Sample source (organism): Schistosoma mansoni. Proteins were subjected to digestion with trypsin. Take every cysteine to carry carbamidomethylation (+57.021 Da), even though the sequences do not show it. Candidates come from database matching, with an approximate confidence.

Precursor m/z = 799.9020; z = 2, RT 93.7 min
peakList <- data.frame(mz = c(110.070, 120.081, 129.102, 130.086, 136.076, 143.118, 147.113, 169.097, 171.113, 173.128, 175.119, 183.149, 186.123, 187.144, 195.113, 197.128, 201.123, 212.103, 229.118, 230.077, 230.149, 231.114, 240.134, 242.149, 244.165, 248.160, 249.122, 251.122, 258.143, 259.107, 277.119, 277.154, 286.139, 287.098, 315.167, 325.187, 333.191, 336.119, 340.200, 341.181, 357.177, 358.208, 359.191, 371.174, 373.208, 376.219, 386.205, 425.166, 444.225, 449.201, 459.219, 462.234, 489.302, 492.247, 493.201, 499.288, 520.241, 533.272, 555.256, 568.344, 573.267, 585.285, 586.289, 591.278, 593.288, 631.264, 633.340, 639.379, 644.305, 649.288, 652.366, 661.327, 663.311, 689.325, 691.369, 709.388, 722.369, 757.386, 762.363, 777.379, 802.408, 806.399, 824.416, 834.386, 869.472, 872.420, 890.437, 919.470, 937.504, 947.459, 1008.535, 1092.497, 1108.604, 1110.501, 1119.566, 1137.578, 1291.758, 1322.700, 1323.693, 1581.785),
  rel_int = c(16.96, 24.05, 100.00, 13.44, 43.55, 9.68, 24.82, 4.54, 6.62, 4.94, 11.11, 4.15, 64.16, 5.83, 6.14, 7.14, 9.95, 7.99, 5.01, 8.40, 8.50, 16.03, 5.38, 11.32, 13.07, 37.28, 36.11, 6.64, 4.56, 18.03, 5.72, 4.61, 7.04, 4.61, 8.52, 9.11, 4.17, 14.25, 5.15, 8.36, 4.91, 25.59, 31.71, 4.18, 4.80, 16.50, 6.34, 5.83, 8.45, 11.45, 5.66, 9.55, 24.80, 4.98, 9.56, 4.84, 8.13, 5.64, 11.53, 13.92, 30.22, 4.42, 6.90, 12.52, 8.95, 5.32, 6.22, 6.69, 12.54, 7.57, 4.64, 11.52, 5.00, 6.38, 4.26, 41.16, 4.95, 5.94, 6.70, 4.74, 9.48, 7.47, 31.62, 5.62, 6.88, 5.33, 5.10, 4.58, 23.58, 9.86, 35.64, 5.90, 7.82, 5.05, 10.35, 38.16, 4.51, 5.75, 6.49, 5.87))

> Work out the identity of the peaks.
y1-18	129.102
int(GK)	186.123
imm Y	136.076
y6	709.388
y10	1137.578
y2	248.160
a2	249.122
y9	1008.535
y3-17	359.191
y7	824.416
b5-18	573.267
y3-18	358.208
y1	147.113
y4	489.302
imm F	120.081
y8	937.504
b2-18	259.107
y3	376.219
int(DGY)	336.119
y1-17	130.086
b6-18	644.305
b5	591.278
int(LDGY)	449.201
int(LQ)	242.149
y10-18	1119.566
int(LD-28)	201.123
b4	462.234
int(GKE)	315.167
y2-18	230.149
b4-18	444.225
y7-18	806.399
int(LDG)	286.139
y12 13C	1323.693
int(GKEA)	386.205
y11^2	633.340
b7-18	757.386
b10-18	1092.497
y12	1322.700
b2	277.119
int(KE-18)	240.134
b8-18	872.420
b10	1110.501
int(LD)	229.118
int(ALDG)	357.177
y5	652.366
int(YL)	277.154
int(KE)	258.143
int(FGK)	333.191

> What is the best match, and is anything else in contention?
1. EFGKEALDGYLQTK: probable, 90%